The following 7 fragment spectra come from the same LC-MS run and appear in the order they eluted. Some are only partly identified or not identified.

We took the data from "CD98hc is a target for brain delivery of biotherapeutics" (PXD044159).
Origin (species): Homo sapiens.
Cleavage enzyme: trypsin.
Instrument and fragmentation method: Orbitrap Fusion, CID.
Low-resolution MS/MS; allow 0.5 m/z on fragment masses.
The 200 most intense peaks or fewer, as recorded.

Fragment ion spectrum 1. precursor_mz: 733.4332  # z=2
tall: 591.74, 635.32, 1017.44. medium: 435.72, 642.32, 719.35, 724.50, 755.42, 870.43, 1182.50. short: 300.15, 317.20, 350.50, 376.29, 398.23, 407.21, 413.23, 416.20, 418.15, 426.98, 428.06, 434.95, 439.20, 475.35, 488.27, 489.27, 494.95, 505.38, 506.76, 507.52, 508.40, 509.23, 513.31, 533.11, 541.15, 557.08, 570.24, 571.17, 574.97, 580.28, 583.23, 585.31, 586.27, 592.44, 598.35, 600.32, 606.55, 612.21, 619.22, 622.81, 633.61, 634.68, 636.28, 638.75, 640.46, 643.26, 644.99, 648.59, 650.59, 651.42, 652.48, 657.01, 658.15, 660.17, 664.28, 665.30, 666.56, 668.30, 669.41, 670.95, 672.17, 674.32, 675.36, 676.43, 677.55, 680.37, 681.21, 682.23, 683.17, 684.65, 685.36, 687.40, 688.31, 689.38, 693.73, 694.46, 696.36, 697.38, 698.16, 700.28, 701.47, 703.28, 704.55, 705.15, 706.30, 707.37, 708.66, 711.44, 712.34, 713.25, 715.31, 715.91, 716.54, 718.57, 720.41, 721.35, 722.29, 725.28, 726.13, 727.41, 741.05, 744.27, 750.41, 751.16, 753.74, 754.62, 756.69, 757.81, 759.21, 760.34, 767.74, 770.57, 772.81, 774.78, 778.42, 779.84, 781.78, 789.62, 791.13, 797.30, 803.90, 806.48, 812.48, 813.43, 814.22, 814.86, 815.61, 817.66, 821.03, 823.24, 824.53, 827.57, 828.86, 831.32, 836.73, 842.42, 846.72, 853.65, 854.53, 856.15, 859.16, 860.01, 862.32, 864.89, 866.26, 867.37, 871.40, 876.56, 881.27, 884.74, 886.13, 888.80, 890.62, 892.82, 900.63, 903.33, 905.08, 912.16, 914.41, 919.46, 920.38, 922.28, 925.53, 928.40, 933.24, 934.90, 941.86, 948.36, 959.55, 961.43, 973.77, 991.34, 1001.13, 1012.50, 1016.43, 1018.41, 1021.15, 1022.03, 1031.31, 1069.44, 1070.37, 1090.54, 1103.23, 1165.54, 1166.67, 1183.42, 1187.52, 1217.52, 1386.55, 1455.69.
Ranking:
1. LGEQIAVIHEK(tmt) - 90%
Explained intensity: 12%; Species: Homo sapiens
Peaks accounted for:
300.15 b3
376.29 y1
505.38 y2
642.32 y3
643.26 y3 iso1
711.44 b7
712.34 b7 iso1
724.50 p-18^2+
755.42 y4
806.48 b8-18
824.53 b8
854.53 y5
925.53 y6
961.43 b9
1090.54 b10

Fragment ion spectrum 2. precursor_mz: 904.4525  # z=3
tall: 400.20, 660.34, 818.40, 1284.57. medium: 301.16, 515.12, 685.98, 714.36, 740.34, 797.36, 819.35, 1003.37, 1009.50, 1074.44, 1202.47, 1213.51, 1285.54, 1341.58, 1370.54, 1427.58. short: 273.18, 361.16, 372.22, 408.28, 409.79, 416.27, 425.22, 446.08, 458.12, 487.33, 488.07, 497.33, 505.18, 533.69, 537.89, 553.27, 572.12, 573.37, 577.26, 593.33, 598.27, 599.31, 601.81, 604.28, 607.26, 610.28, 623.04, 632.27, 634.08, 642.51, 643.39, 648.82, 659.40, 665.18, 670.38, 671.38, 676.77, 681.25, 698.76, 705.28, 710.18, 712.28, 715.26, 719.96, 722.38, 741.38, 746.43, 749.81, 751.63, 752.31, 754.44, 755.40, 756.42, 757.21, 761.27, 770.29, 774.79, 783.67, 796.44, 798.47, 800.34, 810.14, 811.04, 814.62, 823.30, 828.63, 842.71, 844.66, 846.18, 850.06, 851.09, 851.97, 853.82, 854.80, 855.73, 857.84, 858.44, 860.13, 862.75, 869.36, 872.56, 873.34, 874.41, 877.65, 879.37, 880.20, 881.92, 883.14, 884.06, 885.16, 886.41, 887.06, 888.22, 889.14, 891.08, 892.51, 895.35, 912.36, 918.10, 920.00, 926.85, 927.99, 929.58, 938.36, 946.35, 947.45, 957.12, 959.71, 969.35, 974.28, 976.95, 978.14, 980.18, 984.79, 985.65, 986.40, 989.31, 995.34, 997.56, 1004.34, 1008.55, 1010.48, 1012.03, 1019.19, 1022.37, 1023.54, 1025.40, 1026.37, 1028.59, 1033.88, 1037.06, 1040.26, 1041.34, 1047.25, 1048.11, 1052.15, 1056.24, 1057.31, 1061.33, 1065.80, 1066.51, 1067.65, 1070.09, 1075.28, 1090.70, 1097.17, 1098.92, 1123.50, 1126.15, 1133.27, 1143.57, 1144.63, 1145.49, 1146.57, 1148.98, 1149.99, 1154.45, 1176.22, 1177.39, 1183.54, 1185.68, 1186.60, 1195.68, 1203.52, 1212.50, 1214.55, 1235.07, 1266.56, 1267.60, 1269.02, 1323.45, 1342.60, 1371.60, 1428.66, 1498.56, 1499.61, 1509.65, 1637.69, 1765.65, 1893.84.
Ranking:
1. K(tmt)EYLERHVPGASFFDIEEC(cam)R - 70%
Peaks accounted for:
487.33 b2
607.26 y15^3+
632.27 b3-18
714.36 y12^2+
823.30 y14-18^2+
872.56 b13^2+
892.51 b5
946.35 b14^2+
1003.37 b15^2+
1185.68 b7
1186.60 b7 iso1
1202.47 y9
1203.52 y9 iso1
1269.02 b19^2+
1284.57 b8
1285.54 b8 iso1
1427.58 y12
1428.66 y12 iso1
1509.65 b11 or y13-17

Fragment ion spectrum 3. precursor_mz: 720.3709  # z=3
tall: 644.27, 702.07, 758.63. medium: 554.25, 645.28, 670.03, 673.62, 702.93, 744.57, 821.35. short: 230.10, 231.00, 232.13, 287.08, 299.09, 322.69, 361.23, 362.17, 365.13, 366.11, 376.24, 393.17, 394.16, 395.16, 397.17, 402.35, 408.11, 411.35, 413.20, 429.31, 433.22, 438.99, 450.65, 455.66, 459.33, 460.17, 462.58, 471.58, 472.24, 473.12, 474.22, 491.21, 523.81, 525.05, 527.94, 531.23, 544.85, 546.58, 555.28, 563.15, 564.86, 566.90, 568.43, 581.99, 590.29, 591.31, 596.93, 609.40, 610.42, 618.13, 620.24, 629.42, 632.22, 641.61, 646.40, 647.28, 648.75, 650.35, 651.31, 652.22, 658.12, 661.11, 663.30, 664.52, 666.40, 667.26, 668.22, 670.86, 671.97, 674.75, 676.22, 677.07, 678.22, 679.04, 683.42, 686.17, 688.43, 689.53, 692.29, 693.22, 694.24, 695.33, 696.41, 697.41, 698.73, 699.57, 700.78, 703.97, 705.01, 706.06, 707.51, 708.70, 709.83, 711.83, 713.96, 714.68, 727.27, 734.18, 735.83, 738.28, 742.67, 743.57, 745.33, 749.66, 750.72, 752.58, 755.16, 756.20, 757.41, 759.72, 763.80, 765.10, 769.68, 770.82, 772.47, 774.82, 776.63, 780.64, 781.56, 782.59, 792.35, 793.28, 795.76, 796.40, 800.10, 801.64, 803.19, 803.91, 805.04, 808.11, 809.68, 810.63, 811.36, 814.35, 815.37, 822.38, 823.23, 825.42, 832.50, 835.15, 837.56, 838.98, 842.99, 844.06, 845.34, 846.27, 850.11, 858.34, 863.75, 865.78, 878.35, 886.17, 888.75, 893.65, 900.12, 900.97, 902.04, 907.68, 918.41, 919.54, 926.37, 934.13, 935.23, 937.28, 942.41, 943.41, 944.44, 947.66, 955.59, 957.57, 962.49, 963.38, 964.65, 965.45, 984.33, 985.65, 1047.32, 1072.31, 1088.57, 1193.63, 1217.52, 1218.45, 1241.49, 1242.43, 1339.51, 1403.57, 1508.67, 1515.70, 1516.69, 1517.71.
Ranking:
1. (tmt)-GPP(ox)GPP(ox)GPP(ox)GEQGLP(ox)GLEGR - 65%
Peaks accounted for:
232.13 y2
287.08 b1
361.23 y3
474.22 y4
531.23 y5
554.25 b4
555.28 b4 iso1
609.40 b11^2+
644.27 y6
645.28 y6 iso1
651.31 b5
652.22 b5 iso1
670.03 y13^2+
673.62 b12^2+
702.07 b13^2+
714.68 p-18^3+
757.41 y7
758.63 b14^2+
814.35 y8
821.35 b7
822.38 b7 iso1
900.12 b17^2+
918.41 b8
942.41 y9
943.41 y9 iso1
1217.52 b11
1241.49 y12
1242.43 y12 iso1
1515.70 b14

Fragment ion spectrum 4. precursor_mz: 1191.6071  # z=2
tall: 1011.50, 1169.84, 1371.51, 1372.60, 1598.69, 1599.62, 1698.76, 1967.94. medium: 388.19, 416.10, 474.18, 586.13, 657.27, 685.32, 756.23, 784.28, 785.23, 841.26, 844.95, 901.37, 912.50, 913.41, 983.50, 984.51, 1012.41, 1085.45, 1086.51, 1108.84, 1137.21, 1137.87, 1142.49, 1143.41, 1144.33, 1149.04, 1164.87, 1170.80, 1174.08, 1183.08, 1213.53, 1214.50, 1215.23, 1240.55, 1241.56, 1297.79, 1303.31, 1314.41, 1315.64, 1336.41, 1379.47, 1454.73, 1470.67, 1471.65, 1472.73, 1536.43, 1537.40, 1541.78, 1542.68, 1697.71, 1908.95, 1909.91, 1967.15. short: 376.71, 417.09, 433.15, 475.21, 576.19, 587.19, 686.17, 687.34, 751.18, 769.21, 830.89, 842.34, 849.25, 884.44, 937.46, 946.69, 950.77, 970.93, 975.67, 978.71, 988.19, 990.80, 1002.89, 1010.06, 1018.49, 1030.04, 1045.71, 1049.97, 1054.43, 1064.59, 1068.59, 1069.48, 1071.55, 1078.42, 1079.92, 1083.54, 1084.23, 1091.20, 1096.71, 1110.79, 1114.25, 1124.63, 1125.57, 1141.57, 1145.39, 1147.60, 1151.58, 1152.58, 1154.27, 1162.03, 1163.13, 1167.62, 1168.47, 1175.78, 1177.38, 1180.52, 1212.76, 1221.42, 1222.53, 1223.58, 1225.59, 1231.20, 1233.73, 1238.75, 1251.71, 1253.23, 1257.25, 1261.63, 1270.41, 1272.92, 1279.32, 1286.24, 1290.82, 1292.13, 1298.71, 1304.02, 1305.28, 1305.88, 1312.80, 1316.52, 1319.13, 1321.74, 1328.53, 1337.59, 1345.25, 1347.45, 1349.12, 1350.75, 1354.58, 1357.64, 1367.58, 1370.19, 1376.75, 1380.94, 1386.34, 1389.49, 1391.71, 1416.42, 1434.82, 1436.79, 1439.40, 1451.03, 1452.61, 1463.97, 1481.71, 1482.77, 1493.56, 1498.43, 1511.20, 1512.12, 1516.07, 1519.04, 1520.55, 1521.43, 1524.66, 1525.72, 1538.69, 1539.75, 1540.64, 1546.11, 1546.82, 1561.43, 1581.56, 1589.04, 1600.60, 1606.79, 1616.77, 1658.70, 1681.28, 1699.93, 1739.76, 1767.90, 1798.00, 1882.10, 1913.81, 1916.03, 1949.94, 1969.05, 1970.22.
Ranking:
1. (tmt)-GEP(ox)GVVGAVGTAGPSGP(ox)SGLP(ox)GER - 70%
Peaks accounted for:
388.19 a2
416.10 b2
417.09 b2 iso1
474.18 y4
475.21 y4 iso1
586.13 b4
657.27 a5
685.32 b5
686.17 b5 iso1
756.23 a6
784.28 b6
841.26 b7
842.34 b7 iso1
901.37 y9
912.50 b8
913.41 b8 iso1
983.50 a9
1011.50 b9
1012.41 b9 iso1
1068.59 b10
1085.45 y11
1086.51 y11 iso1
1141.57 a11
1142.49 y12
1151.58 b11-18
1213.53 y13
1240.55 b12
1241.56 b12 iso1
1297.79 b13
1298.71 b13 iso1
1314.41 y14
1354.58 y15-17
1371.51 y15
1376.75 b14-18
1452.61 y16-18
1470.67 y16
1471.65 y16 iso1
1481.71 b15
1482.77 b15 iso1
1524.66 y17-17
1525.72 y17-17 iso1
1538.69 b16
1539.75 b16 iso1
1541.78 y17
1598.69 y18
1697.71 y19
1908.95 b20
1949.94 y22-17
1967.15 y22

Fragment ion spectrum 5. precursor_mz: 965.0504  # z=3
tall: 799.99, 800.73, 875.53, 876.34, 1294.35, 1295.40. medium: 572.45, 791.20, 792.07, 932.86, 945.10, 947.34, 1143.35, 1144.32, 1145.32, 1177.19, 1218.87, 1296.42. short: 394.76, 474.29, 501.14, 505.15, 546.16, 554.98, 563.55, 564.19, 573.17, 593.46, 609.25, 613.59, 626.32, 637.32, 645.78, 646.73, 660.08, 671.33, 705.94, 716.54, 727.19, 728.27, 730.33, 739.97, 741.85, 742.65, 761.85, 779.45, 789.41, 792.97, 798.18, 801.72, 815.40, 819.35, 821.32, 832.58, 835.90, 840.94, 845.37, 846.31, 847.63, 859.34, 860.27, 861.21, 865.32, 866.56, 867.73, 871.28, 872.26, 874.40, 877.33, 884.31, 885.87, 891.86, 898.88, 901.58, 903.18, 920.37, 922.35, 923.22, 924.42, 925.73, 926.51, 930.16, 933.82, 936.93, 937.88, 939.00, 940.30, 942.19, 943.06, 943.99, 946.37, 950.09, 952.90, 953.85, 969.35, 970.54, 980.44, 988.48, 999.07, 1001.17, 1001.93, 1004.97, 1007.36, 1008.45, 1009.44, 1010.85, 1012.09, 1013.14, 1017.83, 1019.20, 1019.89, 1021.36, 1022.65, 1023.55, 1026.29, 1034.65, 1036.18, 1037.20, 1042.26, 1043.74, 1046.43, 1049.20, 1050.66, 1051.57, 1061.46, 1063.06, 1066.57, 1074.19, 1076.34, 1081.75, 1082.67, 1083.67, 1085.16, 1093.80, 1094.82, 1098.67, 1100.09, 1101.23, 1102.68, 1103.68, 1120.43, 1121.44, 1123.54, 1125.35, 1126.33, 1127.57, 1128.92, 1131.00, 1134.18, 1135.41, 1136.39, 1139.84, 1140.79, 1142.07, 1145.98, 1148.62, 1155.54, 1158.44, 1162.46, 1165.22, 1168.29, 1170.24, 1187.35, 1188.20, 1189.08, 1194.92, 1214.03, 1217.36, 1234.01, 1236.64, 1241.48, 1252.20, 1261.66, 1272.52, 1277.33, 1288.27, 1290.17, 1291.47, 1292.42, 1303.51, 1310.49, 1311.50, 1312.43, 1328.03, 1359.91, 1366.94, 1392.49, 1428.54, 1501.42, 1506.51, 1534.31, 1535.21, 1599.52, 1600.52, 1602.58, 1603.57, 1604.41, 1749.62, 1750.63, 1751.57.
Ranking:
1. (tmt)-DC(cam)PQEC(cam)DC(cam)PPNFPTAM(ox)YC(cam)DNR via the M+1 peak - 55%
2. (tmt)-DC(cam)PQEC(cam)DC(cam)PPN(deam)FPTAM(ox)YC(cam)DNR - 30%
Species: Homo sapiens
Peaks accounted for (top candidate):
505.15 b2
564.19 y4
645.78 y10^2+
727.19 y5
728.27 y5 iso1
730.33 b4
799.99 y13^2+
859.34 b5
875.53 b12^2+
945.10 y7
1001.17 b6-18 or b15-18^2+
1017.83 y16^2+
1019.20 b6
1134.18 b7
1143.35 y9
1165.22 b17^2+
1294.35 b8
1295.40 b8 iso1
1501.42 y12
1602.58 b11
1603.57 b11 iso1
1749.62 b12

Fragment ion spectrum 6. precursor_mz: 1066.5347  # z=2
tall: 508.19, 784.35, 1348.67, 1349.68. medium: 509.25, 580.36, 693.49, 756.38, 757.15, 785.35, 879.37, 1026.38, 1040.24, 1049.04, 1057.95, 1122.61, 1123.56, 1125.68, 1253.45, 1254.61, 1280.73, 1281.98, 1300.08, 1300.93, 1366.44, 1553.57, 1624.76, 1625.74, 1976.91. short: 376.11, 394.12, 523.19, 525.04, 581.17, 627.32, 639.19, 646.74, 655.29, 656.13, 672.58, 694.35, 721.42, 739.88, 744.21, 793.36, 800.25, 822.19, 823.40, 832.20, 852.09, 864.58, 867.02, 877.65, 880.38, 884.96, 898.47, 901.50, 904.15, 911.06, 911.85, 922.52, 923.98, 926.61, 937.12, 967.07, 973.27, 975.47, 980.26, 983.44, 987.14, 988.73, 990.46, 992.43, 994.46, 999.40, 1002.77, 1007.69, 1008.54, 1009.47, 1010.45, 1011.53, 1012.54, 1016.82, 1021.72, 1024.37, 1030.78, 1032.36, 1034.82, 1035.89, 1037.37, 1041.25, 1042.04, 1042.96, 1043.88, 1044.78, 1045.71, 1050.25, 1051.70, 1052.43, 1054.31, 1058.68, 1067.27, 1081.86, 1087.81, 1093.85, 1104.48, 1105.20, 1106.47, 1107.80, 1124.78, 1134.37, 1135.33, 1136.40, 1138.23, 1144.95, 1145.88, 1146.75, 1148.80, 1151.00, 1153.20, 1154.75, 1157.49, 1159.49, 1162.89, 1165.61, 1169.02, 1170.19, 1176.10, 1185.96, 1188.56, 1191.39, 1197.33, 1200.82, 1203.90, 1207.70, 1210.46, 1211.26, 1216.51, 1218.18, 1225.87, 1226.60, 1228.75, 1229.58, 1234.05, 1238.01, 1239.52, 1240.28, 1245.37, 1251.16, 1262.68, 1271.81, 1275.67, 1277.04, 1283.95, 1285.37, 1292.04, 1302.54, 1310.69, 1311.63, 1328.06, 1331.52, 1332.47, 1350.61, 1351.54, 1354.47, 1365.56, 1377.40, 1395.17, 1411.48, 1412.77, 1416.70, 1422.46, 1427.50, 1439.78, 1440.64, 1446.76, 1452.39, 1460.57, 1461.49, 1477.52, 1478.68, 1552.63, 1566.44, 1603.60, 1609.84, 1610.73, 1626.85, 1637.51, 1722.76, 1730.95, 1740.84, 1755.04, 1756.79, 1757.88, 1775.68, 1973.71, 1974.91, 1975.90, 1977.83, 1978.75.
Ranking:
1. (tmt)-YDFEPENEGELGFK(tmt) - 99%
Explained intensity: 24%; Species: Homo sapiens
Peaks accounted for:
376.11 y1
508.19 b2
509.25 b2 iso1
580.36 y3
581.17 y3 iso1
627.32 a3
655.29 b3
656.13 b3 iso1
693.49 y4
694.35 y4 iso1
756.38 a4
784.35 b4
879.37 y6
880.38 y6 iso1
992.43 b6-18
1008.54 y7
1009.47 y7 iso1
1010.45 b6
1011.53 b6 iso1
1106.47 b7-18
1122.61 y8
1253.45 b8
1348.67 y10
1552.63 b11
1624.76 y12
1722.76 y13-17
1756.79 b13

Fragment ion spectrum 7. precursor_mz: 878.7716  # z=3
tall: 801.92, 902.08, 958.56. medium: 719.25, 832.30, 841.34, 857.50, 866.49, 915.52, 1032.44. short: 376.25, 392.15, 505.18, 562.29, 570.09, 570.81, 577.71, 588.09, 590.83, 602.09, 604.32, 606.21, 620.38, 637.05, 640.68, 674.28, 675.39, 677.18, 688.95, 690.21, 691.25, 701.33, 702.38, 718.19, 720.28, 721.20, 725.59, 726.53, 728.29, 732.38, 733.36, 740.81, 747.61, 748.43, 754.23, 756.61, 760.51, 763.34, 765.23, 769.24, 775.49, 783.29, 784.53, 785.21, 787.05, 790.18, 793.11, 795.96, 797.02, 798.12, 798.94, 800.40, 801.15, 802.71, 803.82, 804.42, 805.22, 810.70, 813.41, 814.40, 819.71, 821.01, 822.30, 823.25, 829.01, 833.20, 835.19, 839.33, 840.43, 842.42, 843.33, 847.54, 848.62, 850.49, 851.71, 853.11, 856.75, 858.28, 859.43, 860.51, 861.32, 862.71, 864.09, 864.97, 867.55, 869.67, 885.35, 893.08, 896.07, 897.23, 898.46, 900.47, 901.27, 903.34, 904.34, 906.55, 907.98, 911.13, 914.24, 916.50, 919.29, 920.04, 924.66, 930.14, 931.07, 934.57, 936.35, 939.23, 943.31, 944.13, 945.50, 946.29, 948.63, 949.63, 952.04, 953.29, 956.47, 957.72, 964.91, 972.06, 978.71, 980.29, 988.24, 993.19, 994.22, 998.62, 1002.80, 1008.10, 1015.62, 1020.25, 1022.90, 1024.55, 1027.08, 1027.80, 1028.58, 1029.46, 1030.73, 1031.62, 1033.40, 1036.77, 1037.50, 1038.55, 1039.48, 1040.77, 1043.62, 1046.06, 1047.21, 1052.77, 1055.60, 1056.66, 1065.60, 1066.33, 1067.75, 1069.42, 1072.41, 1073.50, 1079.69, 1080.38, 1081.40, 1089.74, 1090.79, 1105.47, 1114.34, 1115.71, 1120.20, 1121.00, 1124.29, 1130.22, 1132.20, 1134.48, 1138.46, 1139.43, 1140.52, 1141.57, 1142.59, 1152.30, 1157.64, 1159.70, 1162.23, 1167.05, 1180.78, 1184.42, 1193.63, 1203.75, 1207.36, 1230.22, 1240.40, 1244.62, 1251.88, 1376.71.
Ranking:
1. IDFEDVIAEPEGTHSFDGIWK(tmt) - 99%
Explained intensity: 43%; Species: Homo sapiens
Peaks accounted for:
505.18 b4
562.29 y2
675.39 y3
688.95 y10^2+
719.25 b6
720.28 b6 iso1
732.38 y4
733.36 y4 iso1
801.92 y12^2+
832.30 b7
833.20 b7 iso1
841.34 y20^3+
847.54 y5
857.50 y13-18^2+
866.49 y13^2+
902.08 y14^2+
903.34 b8
904.34 b8 iso1
952.04 b17^2+
958.56 y15^2+
1008.10 y16^2+
1032.44 b9
1033.40 b9 iso1
1065.60 y17^2+
1130.22 y18^2+ or b20^2+